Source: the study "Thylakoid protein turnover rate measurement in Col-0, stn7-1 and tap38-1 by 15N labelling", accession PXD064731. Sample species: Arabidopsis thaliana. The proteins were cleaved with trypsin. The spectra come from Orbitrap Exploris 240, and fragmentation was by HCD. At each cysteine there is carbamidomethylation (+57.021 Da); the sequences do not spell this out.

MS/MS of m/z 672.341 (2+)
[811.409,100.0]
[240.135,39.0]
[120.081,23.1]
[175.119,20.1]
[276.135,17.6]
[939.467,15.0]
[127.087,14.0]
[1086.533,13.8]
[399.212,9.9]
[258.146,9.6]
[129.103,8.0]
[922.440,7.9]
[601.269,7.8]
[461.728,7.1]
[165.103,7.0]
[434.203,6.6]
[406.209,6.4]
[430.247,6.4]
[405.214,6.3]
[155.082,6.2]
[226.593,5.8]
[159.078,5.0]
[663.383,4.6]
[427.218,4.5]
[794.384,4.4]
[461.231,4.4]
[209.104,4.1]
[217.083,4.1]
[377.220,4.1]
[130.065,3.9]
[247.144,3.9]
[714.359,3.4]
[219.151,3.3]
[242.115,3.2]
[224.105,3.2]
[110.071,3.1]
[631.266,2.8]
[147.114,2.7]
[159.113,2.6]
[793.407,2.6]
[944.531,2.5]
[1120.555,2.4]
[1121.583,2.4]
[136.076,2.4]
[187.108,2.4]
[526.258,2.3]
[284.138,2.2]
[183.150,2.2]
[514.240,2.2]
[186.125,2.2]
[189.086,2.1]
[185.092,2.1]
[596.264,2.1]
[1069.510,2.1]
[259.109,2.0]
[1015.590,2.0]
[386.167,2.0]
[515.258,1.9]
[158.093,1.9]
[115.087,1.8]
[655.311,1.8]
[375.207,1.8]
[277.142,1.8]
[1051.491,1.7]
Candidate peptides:
1. ASVFQPISDSHR (confidence 0.99)
Chemical formula: C58H90N18O19 | Bond coverage: 9 of 11 | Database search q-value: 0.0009 | Peptide ends: one end was not made by the enzyme | Order not shown by the fragments: A1-S2, S10-H11
Identified fragments:
811.409 → y7
240.135 → b3-H2O
120.081 → F immonium
175.119 → y1
276.135 → internal-FQ
939.467 → y8
1086.533 → y9
399.212 → y3
258.146 → b3
922.440 → y8-NH3
601.269 → y5
461.728 → y8-NH3(2+)
406.209 → y7(2+)
405.214 → b4
159.078 → b2
794.384 → y7-NH3
461.231 → y8-H2O(2+)
377.220 → a4
247.144 → internal-VF
714.359 → y6
219.151 → internal-VF-CO
110.071 → H immonium
159.113 → internal-SV-CO
793.407 → y7-H2O
187.108 → internal-SV
514.240 → y4
1069.510 → y9-NH3
515.258 → b5-H2O
158.093 → y1-NH3
375.207 → internal-VFQ